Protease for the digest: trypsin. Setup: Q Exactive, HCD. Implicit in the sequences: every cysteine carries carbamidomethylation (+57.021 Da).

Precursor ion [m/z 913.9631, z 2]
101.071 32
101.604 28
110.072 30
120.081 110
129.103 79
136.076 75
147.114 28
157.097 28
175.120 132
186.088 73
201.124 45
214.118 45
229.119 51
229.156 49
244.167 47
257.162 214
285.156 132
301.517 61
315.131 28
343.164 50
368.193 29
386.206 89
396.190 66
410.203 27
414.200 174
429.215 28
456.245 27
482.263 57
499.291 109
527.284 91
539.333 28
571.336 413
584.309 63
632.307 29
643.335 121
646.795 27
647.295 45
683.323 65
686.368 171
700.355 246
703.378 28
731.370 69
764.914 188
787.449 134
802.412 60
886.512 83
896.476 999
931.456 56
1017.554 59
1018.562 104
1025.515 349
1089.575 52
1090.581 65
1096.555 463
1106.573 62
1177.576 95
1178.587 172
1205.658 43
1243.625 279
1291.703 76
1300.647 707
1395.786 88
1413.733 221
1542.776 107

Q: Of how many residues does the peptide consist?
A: Residue count: 19.

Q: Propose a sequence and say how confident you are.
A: AGGVELGFAEPVGPGGAWR - 99%

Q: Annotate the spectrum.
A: y1 at 175.120; y6 at 643.335; y7 at 700.355; y9 at 896.476; y10 at 1025.515; y11 at 1096.555; y12 at 1243.625; y13 at 1300.647; y14 at 1413.733; y15 at 1542.776; b3 at 186.088; b4 at 285.156; b5 at 414.200; b6 at 527.284; b7 at 584.309; b8 at 731.370; b9 at 802.412; b10 at 931.456; y7-NH3 at 683.323; b5-H2O at 396.190; a2 at 101.071; a4 at 257.162; a5 at 386.206; a6 at 499.291; a8 at 703.378; internal-GV-CO at 129.103; internal-GV at 157.097; internal-VE-CO at 201.124; internal-GGV at 214.118; internal-VE at 229.119; internal-GGVE at 343.164; F immonium at 120.081

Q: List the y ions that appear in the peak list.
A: y1, y6, y7, y9, y10, y11, y12, y13, y14 and y15.

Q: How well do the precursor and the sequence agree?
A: Computed m/z 913.9628, giving +0.3 ppm error.

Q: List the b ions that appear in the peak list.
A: b3, b4, b5, b6, b7, b8, b9 and b10.